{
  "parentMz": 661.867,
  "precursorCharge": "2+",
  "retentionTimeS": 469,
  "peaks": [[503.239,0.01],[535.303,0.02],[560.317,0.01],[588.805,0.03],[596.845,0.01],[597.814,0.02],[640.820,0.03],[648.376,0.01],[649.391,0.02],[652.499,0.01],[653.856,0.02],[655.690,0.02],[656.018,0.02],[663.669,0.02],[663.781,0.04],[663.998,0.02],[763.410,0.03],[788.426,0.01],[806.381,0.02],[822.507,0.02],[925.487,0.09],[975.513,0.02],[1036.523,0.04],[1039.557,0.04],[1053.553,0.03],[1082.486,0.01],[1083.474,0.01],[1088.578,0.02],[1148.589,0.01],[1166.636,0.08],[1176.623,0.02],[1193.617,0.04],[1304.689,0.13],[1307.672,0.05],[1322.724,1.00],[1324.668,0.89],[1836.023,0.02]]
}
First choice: GVIQHLDYLHK (90%)
Mods: none
Calculated mass: 1321.7143 Da
Backbone bonds with an ion: 8 of 10
Protein: Trehalose-6-phosphate hydrolase (treC, P28904)
Location: 34-44
Stretches of unproven order: G1-V2, Y8-L9
Interpreted peaks: 1322.724 precursor; 925.487 y7; 1166.636 y9; 1036.523 y8-NH3; 1039.557 b9; 588.805 b10 2+; 1053.553 y8; 763.410 b7; 1176.623 b10; 535.303 b5; 788.426 y6; 560.317 y4; 648.376 b6

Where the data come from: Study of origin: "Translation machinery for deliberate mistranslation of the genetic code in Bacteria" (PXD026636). Source organism: Escherichia coli. The study examines whether an unusual prolyl-tRNA synthetase isoform (ProRSx) and its tRNA (tRNAProA), found mainly in plant-pathogenic Streptomyces, let cells read GCU alanine codons as proline. A GFP-mCherry reporter protein was purified from Escherichia coli and analysed by mass spectrometry to detect Ala→Pro substitutions. The sample: material: affinity-purified GFP-mCherry reporter protein; extract: trypsin and chymotrypsin digest. The enzyme used for digestion was trypsin. The mass spectrometer was timsTOF Pro.